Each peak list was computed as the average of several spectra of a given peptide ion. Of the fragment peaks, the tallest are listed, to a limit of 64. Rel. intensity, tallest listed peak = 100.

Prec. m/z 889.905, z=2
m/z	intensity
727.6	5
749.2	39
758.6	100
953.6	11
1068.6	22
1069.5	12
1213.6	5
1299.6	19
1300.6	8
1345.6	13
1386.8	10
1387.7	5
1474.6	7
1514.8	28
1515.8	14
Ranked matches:
1. (+304.21)-EEFENDSGSSQVF, 99%
PTMs: an iTRAQ 8-plex tag on the N-terminus
Theoretical neutral mass: 1777.7949 Da
Backbone bonds with an ion: 7 of 12
Protein: Peptidyl-prolyl cis-trans isomerase CYP38, chloroplastic (CYP38, Q9SSA5)
Position in protein: 362-374
Assignments:
| m/z | ion |
|---|---|
| 1069.5 | y10 |
| 1345.6 | y12 |
| 953.6 | b5 |
| 1068.6 | b6 |
| 1299.6 | b9 |
| 1386.8 | b10 |
| 1514.8 | b11 |
| 1300.6 | b9 iso1 |
| 1387.7 | b10 iso1 |
| 1515.8 | b11 iso1 |

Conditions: This sample is of Arabidopsis thaliana origin. Fragmentation technique: CID. The fragment scans are low resolution (about ±0.5 m/z).